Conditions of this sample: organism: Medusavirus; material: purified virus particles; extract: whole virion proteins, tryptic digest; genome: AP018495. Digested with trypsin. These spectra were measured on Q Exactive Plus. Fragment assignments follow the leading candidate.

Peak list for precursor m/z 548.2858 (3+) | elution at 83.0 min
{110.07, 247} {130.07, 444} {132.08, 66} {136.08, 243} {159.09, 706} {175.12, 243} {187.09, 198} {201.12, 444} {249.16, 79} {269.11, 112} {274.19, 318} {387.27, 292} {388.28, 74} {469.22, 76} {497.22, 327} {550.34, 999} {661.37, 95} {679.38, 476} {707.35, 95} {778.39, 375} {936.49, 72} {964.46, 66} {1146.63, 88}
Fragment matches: 175.12 y1+ | 274.19 y2+ | 387.27 y3+ | 550.34 y4+ | 679.38 y5+ | 936.49 y7+ | 1146.63 y9+ | 497.22 b4+ | 707.35 b6+ | 778.39 b7+ | 964.46 b8+ | 661.37 y5-H2O+ | 201.12 a2+ | 469.22 a4+ | 269.11 internal MH | 110.07 H immonium | 136.08 Y immonium | 159.09 W immonium
Putative peptide: DLMHPLAWEYIVR - very high
PTMs: none
Formula: C77H115N19O19S
Calculated mass: 1641.8337 Da
Share of listed intensity explained: 86%
Measured neutral mass: 1641.836 Da
Order taken from the database: D1-H4, P5-L6